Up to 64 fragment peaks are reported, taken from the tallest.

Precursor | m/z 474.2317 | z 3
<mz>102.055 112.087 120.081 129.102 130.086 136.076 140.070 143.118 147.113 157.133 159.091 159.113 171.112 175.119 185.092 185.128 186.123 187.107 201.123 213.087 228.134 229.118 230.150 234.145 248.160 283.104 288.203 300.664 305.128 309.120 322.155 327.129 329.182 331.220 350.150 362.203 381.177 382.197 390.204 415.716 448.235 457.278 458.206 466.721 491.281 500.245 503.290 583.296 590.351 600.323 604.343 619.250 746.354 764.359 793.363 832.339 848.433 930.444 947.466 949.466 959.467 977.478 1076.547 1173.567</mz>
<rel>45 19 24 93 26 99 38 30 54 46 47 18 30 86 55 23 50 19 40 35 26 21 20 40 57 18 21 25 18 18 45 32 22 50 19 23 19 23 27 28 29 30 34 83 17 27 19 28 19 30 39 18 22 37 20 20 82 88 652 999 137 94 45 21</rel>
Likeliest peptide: ETNVEEEVKESK
Est. probability: 99%
Runners-up: none in contention
PTMs: none
Molecular formula: C58H97N15O26
Calculated mass: 1419.6729 Da
Bond coverage: 7 of 11
Protein: DNA ligase 1 (LOC107776760, A0A1S3YJN0)
Protein positions: 66-77
Order not shown by the fragments: E1-N3, K9-E10
Assigned peaks: y8-18 959.467; y8 977.478; y1-18 129.102; y7 848.433; y1 147.113; y9 1076.547; a1 102.055; y2 234.145; b2-18 213.087; b3-18 327.129; y7-18^2 415.716; y1-17 130.086; y10-17 1173.567; y5 590.351; y4 491.281

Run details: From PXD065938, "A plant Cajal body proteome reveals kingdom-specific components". The material is from Nicotiana benthamiana. Sample conditions: material: leaf nuclear fractions and isolated Cajal bodies; extract: fluorescence-activated sorted nuclei and particles, crosslink reversed; method: label-free, Orbitrap Exploris 480, top20 HCD; pooled peak list. Protease used: trypsin. Note that fragments of known charge are reported as if singly charged.